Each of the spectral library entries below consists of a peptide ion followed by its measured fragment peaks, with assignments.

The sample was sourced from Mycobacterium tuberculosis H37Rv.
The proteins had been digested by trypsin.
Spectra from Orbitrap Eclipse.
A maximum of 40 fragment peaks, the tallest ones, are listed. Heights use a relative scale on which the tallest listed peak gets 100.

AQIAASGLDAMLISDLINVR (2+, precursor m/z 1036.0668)
120.081 10
169.098 7
175.119 30 y1
181.666 13
183.076 35 b2-NH3
185.129 14 internal IA
197.129 8
200.103 100 b2
201.124 9 internal IS
211.144 10
229.119 11 internal LD
256.165 7 internal IAA
268.166 8
271.140 11
296.161 11 b3-NH3
313.188 43 b3
339.205 9
342.177 7
358.165 7
367.198 15 b4-NH3
371.206 11 y3-NH3
384.224 18 b4
388.233 18 y3
400.220 8
410.243 9
414.274 9
455.262 8 b5
501.316 9 y4
614.400 76 y5
729.423 16 y6
816.460 52 y7
929.542 40 y8
1042.626 42 y9
1173.667 36 y10
1244.704 62 y11
1359.730 46 y12
1472.815 11 y13
1529.835 18 y14
1616.870 19 y15
1687.897 9 y16
How sure: secure

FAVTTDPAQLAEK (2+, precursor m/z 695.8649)
120.081 29 Imm-F
173.128 8 internal VT-CO
175.119 8
191.118 46 a2
201.124 13 internal VT
215.128 6
219.113 64 b2
270.108 6
273.160 7
288.119 9
297.156 10 internal PAQ
318.182 13 b3
330.191 29 y6 2+
347.194 10 y3
401.215 5 b4-H2O
410.239 6 internal PAQL
419.230 9 b4
457.255 7
460.278 13 y4
481.275 5 internal PAQLA
519.267 9
588.338 6 y5
597.353 6
660.357 8
661.350 7
713.339 10
727.363 6
756.426 100 y7
761.397 7
762.402 9
763.392 6
860.467 5
861.467 7
871.453 32 y8
925.525 6
972.499 41 y9
989.520 11
1035.544 7
1073.546 62 y10
1172.613 18 y11
How sure: secure

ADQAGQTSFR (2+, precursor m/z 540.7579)
110.071 19
141.066 12
159.076 11 a2
175.119 15 y1
186.087 6 internal GQ
187.071 17 b2
195.087 15
204.098 5
244.093 12 internal DQ
272.172 6
297.120 6 b3-H2O
305.136 12
306.121 5
315.130 24 b3
322.188 9 y2
323.142 10
368.157 5 b4-H2O
386.169 7 b4
409.220 14 y3
430.207 7
438.720 28 y8-H2O 2+
489.280 6
510.268 30 y4
522.268 6
523.255 8
531.272 8
532.260 5
618.320 7
638.328 13 y5
678.321 7 y6-NH3
692.354 7
695.348 100 y6
746.380 10
758.396 33
766.386 86 y7
869.430 5
877.417 14 y8-NH3
886.452 7
894.445 14 y8
943.476 22
How sure: secure

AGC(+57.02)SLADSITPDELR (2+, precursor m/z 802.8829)
119.049 8
175.119 10 y1
181.663 9
260.198 12
288.205 5 y2
289.097 5 b3
330.191 22
373.282 10
413.205 12
417.249 5 y3
427.223 6
431.215 17
445.230 8
457.256 5
474.331 18
499.269 7
508.278 9
516.306 10
526.288 30
540.304 7
544.299 23
558.316 8
603.374 6
629.328 15 y5
639.371 10
657.384 8
713.441 16
721.370 7
730.374 19 y6
738.391 100
759.496 23
782.383 6
785.477 25
843.458 7 y7
930.490 19 y8
1045.517 24 y9
1116.554 36 y10
1229.636 6 y11
1316.665 5 y12
1317.654 5
How sure: secure

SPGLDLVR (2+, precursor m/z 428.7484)
126.055 13
129.102 8
130.086 8
136.075 18
149.044 9
155.081 10 internal PG
157.097 30 a2
157.133 8
158.092 7 y1-NH3
173.128 7
175.119 34 y1
185.092 14 b2
185.164 13
201.123 7
228.123 17
235.144 12
238.082 11
241.118 17
242.113 10 b3
266.077 14
341.018 32
355.274 7
359.029 28
373.286 19
385.232 34 y7 2+
387.272 23 y3
393.291 10
410.294 7
411.301 21
472.322 8
473.326 9
502.299 31 y4
528.785 14
530.330 7
585.330 9
615.385 24 y5
630.360 8
644.374 12
645.393 7
672.405 100 y6
How sure: secure

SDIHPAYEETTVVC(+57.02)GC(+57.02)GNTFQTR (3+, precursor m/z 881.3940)
110.071 19 Imm-H
120.081 34 Imm-F
133.065 43
175.119 31 y1
181.657 36
219.150 29
226.120 17
244.166 29
247.145 24
276.168 24 y2
310.212 22
330.191 35
367.234 32
380.235 16
404.225 28 y3
420.253 17
425.218 15 a4
453.211 40 b4
543.329 18
551.302 25 y4
590.252 18 internal PAYEE
610.394 27
613.774 30 b11-H2O 2+
614.284 17
652.340 23 y5
766.390 18 y6
823.409 41 y7
864.521 68
913.408 42 b8
983.447 19 y8
984.451 22 y8 M+1
1007.469 19
1037.551 27
1040.458 89 y9
1042.452 48 b9
1200.490 100 y10
1209.547 33
1226.539 51 b11-H2O
1299.565 43 y11
1555.625 16
How sure: secure